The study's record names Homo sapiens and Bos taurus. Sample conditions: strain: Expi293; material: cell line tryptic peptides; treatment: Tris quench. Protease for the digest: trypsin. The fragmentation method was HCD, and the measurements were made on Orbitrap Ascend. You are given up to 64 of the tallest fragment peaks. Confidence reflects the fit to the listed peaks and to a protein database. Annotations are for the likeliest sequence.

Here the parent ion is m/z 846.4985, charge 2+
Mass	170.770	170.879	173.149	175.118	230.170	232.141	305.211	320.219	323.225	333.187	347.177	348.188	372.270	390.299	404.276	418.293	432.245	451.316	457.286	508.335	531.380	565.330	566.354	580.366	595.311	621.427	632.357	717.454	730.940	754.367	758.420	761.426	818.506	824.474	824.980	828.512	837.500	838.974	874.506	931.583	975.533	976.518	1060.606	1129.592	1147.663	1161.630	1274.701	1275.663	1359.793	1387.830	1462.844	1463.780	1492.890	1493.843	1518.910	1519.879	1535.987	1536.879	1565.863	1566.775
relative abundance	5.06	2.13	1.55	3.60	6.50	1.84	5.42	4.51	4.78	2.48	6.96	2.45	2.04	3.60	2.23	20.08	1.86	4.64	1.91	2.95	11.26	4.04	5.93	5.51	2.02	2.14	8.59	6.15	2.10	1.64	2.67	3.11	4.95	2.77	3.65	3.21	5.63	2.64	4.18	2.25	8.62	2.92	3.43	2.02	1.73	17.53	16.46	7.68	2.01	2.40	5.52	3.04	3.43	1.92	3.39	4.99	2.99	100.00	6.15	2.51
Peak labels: y_1 at 175.12, y_2 at 232.14, whole tag at 305.21, y_3 at 333.19, a_1 at 390.30, b_1 at 418.29, b_2 at 531.38, b_3 at 717.45, y_7 at 761.43, b_4 at 818.51, precursor-H2O++ at 837.50, y_8 at 874.51, b_5 at 931.58, y_9 at 975.53, b_7 at 1147.66, y_10 at 1161.63, y_11 at 1274.70
Best match: [TMTpro]-LLWTLESLVTGR (confidence 0.99)
Modifications: a TMTpro tag on the N-terminus
Theoretical neutral mass: 1690.9942 Da
Precursor error: -7.0 ppm
Cleavages seen: 9 of 11
Observed mass: 1690.982 Da